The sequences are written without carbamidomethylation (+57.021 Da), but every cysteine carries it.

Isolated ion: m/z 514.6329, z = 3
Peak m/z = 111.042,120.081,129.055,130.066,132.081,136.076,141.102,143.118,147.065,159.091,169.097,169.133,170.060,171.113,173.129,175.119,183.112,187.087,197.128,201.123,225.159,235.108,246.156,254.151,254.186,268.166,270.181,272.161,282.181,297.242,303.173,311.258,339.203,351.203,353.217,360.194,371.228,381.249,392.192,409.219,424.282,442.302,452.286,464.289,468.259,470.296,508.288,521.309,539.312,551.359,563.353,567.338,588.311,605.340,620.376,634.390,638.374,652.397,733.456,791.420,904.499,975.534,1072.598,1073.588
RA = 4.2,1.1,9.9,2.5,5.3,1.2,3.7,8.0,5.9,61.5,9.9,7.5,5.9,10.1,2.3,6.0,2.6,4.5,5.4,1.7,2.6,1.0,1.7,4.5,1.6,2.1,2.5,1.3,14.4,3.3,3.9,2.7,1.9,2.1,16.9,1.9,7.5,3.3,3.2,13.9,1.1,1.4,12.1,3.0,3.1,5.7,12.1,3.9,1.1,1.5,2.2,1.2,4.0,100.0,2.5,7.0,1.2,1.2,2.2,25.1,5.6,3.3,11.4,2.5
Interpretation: VAVTVPAIWPVYAR
Reliability: secure, 99%
PTMs: none
Calculated mass: 1540.8766 Da
Precursor mass error: +0.2 ppm
Intensity explained: 83%
Backbone bonds with an ion: 12 of 13
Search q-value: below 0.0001
Protein match: Actin-like ATPase domain-containing protein (SMACR_05288, A0A8S8ZKZ6)
Residues: 211-224
Measured neutral mass: 1540.877 Da
Fragment ions:
605.340 y5
159.091 immonium W
791.420 y6
353.217 b4-H2O
282.181 internal PAI
409.219 y3
452.286 b5-H2O
508.288 y4
1072.598 y9
171.113 b2
169.097 internal PA
143.118 a2
371.228 b4
169.133 internal VP-CO
175.119 y1
470.296 b5
904.499 y7
197.128 internal VP
254.151 internal AVT-H2O
588.311 y5-NH3
303.173 y5²⁺
141.102 internal PA-CO
381.249 internal VPAI
975.534 y8
392.192 y3-NH3
468.259 internal PAIW
183.112 internal VT-H2O
270.181 b3
620.376 b7-H2O
173.129 internal VT-CO
733.456 b8-H2O
268.166 internal VPA
360.194 internal PVY
246.156 y2
201.123 internal VT
442.302 a5
272.161 internal AVT
136.076 immonium Y
235.108 internal YA

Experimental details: The sample was sourced from Sordaria macrospora. Sample conditions: strain: R19027 (wild type); genotype: wild type; genome: PRJNA391581; material: mycelium; time: 7 days; medium: BMM liquid medium; method: trypsin digestion, pH 8. Digestion was done with trypsin.